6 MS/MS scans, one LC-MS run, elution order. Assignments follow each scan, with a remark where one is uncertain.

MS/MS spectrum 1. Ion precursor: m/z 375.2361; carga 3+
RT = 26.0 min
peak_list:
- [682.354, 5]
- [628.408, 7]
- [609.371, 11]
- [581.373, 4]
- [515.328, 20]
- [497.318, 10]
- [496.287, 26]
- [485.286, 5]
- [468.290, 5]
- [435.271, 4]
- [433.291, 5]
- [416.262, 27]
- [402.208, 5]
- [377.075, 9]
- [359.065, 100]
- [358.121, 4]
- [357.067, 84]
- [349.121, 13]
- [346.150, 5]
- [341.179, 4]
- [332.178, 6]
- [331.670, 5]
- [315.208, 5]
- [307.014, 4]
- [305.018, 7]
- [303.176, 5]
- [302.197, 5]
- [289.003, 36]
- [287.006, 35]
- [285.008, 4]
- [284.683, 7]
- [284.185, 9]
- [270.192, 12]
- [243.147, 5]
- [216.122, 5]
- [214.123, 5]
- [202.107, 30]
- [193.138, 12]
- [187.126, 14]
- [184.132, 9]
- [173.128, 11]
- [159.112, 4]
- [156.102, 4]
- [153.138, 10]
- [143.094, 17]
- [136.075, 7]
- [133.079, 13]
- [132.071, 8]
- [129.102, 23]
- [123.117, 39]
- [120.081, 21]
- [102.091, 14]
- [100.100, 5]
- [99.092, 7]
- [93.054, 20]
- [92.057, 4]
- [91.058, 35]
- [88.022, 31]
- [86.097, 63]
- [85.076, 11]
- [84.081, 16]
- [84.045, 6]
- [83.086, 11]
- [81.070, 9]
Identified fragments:
m/z 416.262: y3 +QRI
m/z 515.328: y4 +V
m/z 628.408: y5 +L
m/z 270.192: b2 +RI
m/z 496.287: b4 +PE
m/z 609.371: b5 +L
m/z 497.318: y4-H2O
m/z 468.290: a4
m/z 581.373: a5
m/z 84.045: Imm-E-H2O
m/z 86.097: Imm-L/I
Best candidate: RIPELVQRI
Probability: 0.95

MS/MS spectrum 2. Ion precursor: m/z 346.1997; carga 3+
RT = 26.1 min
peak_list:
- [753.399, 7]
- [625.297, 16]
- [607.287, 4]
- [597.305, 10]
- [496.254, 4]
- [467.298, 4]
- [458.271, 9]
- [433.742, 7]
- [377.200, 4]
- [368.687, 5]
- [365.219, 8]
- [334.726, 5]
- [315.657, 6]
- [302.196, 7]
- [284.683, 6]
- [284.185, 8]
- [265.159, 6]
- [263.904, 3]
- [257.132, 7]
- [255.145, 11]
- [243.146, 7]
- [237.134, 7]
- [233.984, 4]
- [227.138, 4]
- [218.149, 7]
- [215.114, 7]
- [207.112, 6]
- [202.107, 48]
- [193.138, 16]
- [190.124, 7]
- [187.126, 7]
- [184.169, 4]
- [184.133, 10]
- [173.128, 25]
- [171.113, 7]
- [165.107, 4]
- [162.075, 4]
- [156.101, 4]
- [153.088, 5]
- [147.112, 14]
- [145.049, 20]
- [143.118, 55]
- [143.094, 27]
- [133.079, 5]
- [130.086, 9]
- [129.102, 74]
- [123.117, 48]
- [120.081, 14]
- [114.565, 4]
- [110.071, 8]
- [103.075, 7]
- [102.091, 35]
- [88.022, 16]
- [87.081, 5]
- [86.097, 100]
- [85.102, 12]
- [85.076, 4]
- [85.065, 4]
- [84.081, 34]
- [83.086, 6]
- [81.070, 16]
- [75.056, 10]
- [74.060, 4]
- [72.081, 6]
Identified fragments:
m/z 147.112: y1 +K
m/z 74.060: y1++
m/z 218.149: y2 +A
m/z 365.219: y3 +F
m/z 496.254: y4 +M
m/z 625.297: y5 +E
m/z 753.399: y6 +K
m/z 377.200: y6++
m/z 433.742: y7++ +L
m/z 171.113: b2 +GI
m/z 129.102: y1-H2O
m/z 130.086: y1-NH3
m/z 607.287: y5-H2O
m/z 368.687: y6-NH3++
m/z 143.118: a2
m/z 84.081: Imm-K-NH3
m/z 86.097: Imm-L/I
m/z 120.081: Imm-F
Best candidate: GILKEMFAK
Probability: 0.99

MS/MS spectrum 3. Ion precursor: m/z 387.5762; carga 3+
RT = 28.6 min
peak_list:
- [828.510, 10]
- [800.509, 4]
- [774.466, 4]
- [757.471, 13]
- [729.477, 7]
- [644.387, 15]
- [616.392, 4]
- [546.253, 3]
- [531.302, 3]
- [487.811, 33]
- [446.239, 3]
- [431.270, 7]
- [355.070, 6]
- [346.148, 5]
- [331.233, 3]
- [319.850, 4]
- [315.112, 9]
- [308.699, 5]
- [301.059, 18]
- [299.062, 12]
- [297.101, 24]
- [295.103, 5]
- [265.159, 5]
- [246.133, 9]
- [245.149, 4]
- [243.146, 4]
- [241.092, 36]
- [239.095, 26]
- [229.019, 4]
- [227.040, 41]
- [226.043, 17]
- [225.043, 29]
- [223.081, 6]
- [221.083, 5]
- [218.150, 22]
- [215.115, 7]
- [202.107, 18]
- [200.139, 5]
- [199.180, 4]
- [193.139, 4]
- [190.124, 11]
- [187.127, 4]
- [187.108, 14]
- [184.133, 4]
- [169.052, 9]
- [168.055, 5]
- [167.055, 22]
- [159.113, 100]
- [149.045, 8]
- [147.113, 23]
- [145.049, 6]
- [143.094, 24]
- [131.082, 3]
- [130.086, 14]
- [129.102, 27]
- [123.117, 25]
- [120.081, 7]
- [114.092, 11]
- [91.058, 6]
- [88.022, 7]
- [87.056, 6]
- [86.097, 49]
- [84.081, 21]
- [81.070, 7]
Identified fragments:
m/z 147.113: y1 +K
m/z 218.150: y2 +A
m/z 331.233: y3 +I
m/z 431.270: y7++
m/z 487.811: y8++ +I
m/z 187.108: b2 +SV
m/z 129.102: y1-H2O
m/z 130.086: y1-NH3
m/z 200.139: y2-H2O
m/z 159.113: a2
m/z 531.302: internal INRF
m/z 84.081: Imm-K-NH3
m/z 86.097: Imm-L/I
m/z 87.056: Imm-N
m/z 120.081: Imm-F
Best candidate: SVINRFLIAK
Probability: 0.99

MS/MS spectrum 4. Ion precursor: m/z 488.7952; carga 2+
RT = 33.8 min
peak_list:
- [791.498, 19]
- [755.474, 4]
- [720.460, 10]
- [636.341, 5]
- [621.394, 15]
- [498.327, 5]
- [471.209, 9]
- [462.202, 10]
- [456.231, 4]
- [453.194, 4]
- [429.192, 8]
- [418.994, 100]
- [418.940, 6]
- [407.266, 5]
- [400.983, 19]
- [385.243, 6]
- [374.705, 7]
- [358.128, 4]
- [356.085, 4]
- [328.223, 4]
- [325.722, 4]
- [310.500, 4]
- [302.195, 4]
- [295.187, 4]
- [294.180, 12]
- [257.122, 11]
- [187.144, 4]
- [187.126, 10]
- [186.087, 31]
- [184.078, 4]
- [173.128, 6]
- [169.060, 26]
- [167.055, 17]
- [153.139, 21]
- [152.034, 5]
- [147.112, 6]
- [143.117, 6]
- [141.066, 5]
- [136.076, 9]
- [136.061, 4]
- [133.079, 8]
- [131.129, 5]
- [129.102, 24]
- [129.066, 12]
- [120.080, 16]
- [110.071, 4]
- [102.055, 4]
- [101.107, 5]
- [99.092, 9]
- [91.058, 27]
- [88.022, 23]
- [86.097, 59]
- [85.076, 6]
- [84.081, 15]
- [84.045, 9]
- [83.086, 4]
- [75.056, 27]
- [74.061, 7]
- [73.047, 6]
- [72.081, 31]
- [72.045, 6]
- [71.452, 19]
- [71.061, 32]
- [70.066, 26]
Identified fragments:
m/z 147.112: y1 +K
m/z 294.180: y2 +F
m/z 407.266: y3 +I
m/z 621.394: y5 +TL
m/z 720.460: y6 +V
m/z 791.498: y7 +A
m/z 186.087: b2 +GQ
m/z 257.122: b3 +A
m/z 129.102: y1-H2O
m/z 302.195: y5-H2O++
m/z 169.060: b2-NH3
m/z 328.223: internal TLI
m/z 385.243: internal AVTL
m/z 72.081: Imm-V
m/z 74.061: Imm-T
m/z 84.045: Imm-Q-NH3
m/z 84.081: Imm-K-NH3
m/z 86.097: Imm-L/I
m/z 101.107: Imm-K
m/z 120.080: Imm-F
Best candidate: GQAVTLIFK
Probability: 0.99

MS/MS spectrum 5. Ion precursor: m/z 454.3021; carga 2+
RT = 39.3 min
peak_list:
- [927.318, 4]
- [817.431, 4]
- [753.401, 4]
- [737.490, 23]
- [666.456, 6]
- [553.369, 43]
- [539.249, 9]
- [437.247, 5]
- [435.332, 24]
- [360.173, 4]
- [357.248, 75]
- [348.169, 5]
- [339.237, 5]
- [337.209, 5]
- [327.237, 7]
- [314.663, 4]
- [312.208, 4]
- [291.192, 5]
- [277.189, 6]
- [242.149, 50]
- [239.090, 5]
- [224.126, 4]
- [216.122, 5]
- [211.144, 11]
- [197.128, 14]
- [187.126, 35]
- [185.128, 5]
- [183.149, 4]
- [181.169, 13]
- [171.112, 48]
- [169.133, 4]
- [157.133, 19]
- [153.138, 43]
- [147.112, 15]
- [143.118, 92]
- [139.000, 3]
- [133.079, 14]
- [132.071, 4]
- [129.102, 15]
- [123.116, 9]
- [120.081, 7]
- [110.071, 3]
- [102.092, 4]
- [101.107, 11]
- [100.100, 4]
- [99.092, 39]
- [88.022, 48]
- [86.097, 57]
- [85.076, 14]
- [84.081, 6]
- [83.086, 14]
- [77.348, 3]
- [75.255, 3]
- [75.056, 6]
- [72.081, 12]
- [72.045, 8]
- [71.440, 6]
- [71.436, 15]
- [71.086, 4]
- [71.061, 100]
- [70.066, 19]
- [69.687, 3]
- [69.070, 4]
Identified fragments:
m/z 147.112: y1 +K
m/z 357.248: y3 +PI
m/z 553.369: y5 +PV
m/z 277.189: y5++
m/z 666.456: y6 +I
m/z 737.490: y7 +A
m/z 171.112: b2 +GI
m/z 242.149: b3 +A
m/z 129.102: y1-H2O
m/z 339.237: y3-H2O
m/z 143.118: a2
m/z 157.133: internal IA-CO
m/z 169.133: internal PV-CO
m/z 183.149: internal IP-CO
m/z 185.128: internal IA
m/z 197.128: internal PV
m/z 211.144: internal IP
m/z 70.066: Imm-P
m/z 72.081: Imm-V
m/z 84.081: Imm-K-NH3
m/z 86.097: Imm-L/I
m/z 101.107: Imm-K
Best candidate: GIAIPVPIK
Probability: 0.95

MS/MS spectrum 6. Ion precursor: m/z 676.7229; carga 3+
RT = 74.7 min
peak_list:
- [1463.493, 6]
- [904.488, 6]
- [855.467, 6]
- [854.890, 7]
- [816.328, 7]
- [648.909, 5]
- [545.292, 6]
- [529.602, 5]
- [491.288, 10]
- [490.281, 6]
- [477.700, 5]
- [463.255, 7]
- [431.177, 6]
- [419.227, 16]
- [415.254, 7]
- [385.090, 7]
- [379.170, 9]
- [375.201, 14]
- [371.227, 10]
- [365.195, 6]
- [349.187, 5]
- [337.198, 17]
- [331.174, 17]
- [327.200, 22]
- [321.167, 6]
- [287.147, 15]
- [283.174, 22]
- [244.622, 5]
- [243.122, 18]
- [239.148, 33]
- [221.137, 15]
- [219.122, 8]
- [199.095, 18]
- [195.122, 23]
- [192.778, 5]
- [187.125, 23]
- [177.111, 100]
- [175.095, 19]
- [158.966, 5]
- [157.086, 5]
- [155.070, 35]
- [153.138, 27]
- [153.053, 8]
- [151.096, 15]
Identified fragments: none made
Best candidate: unassigned

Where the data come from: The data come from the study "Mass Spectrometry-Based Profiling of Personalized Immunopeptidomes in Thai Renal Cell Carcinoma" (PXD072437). The sample originates from Homo sapiens. Tissue pulverised and lysed; HLA class I complexes immunopurified with W6/32 antibody on Protein G; peptides eluted in 10% acetic acid; offline RP-HPLC into 11 pooled fractions; nano LC-MS/MS on Q Exactive, label-free. Experimental condition: material: kidney tumour tissue; clinical group: renal cell carcinoma; extract: HLA class I immunopeptides (W6/32 immunoprecipitation); fraction: 5. Data were acquired on peptides that had not been treated with a protease. Measured on Q Exactive HF.